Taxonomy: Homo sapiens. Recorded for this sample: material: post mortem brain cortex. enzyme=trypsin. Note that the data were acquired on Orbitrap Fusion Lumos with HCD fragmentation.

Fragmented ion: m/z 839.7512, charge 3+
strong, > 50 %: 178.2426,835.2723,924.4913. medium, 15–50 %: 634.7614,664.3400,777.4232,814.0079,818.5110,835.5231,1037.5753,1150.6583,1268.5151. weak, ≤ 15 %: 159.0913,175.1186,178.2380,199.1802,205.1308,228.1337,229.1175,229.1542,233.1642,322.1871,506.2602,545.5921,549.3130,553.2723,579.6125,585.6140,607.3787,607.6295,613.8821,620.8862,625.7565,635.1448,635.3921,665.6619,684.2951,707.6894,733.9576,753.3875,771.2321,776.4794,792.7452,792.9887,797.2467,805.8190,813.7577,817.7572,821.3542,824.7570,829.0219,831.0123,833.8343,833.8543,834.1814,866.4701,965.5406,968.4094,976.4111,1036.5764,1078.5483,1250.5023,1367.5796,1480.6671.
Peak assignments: y1 = 175.12, y2 = 322.19, y4 = 549.31, y5 = 664.34, y6 = 777.42, y7 = 924.49, y8 = 1037.58, y9 = 1150.66, b7 = 968.41, b10 = 1268.52, b10(2+) = 634.76, b11 = 1367.58, b11(2+) = 684.30, b12 = 1480.67, b6-H2O = 821.35, b10-H2O = 1250.50, b10-H2O(2+) = 625.76
Leading candidate: EYFRDQEGQDVLLFIDNIFR, firm
Formula: C115H169N29O35 | Intensity explained: 36% | Measured neutral mass: 2516.232 Da | Stretches of unproven order: E1-E7, G8-D10, N17-I18